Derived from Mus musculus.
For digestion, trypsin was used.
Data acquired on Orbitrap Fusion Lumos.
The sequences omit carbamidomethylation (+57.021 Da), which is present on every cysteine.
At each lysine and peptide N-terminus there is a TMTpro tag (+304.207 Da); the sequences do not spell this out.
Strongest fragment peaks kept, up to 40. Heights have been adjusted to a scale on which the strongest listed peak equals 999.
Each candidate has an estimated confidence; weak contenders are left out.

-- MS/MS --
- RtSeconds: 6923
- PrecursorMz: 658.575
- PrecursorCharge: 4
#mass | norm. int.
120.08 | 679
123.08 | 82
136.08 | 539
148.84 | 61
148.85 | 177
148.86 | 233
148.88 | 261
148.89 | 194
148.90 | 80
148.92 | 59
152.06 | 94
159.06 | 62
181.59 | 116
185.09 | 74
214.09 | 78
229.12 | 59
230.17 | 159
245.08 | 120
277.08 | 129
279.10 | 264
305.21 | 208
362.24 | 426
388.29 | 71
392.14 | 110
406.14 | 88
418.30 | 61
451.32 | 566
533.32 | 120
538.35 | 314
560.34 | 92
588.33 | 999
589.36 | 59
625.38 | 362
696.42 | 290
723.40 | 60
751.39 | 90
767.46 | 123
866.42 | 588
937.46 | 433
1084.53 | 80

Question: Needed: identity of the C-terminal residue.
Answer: K (lysine).

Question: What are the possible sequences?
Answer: GPEYDAFLDEFM(ox)EAASSK
Assignment confidence: 99%

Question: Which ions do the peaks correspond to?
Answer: 588.33 b3; 120.08 immonium F; 866.42 b5; 451.32 y1; 136.08 immonium Y; 937.46 b6; 362.24 b1; 625.38 y3; 538.35 y2; 696.42 y4; 279.10 internal YD; 305.21 tag ion; 277.08 internal M(ox)E; 767.46 y5; 245.08 internal DE; 392.14 internal DEF; 560.34 a3; 751.39 b4; 1084.53 b7; 723.40 a4; 229.12 internal LD

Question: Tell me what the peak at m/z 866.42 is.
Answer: The signal at m/z 866.42 corresponds to b5, namely the first 5 residues (GPEYD), charge 1+.

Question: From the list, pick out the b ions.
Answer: b1, b3, b4, b5, b6 and b7.

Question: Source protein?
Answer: NADP-dependent malic enzyme (Me1, P06801), residues 218 to 235.

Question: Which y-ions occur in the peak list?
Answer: y1, y2, y3, y4 and y5.